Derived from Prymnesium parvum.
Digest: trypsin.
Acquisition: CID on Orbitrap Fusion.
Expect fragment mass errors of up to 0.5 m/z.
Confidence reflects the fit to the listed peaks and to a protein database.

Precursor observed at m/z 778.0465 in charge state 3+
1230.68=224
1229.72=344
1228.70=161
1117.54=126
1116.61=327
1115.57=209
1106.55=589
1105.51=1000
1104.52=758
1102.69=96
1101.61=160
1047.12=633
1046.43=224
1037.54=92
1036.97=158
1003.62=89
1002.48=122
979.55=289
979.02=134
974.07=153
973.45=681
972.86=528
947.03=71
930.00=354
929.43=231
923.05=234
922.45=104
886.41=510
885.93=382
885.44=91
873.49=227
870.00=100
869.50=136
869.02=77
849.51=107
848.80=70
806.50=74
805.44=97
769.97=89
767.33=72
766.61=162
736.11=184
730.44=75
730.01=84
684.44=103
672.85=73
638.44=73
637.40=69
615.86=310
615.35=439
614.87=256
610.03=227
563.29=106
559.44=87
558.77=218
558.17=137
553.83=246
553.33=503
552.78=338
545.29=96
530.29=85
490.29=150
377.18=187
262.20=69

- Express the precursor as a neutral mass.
  2331.118 Da; that is (m/z − 1.00728) times 3.

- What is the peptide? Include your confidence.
    KVEIADC[Carbamidomethyl]GEILPSDPAFLDKD, secure

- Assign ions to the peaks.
  y2 262.20; y3 377.18; y4 490.29; y10^2+ 552.78; b10^2+ 558.77; b11^2+ 614.87; y5 637.40; b6-H2O 638.44; y13^2+ 730.44; y7 805.44; b16^2+ 848.80; b8 873.49; b17^2+ 922.45; y17-H2O^2+ 923.05; b9 1002.48; b9 isotope 1003.62; y10 1104.52; b10 1115.57; b11 1228.70

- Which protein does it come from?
  Peptidyl-prolyl cis-trans isomerase (AB1Y20_021409, A0AB34JLF8), residues 230 to 250.

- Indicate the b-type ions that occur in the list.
  b8, b9, b10, b11, b16 and b17.

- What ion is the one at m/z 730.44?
  The m/z 730.44 peak is y13^2+, meaning the last 13 residues (EILPSDPAFLDKD), charge 2+.

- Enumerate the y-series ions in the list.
  y2, y3, y4, y5, y7, y10 and y13.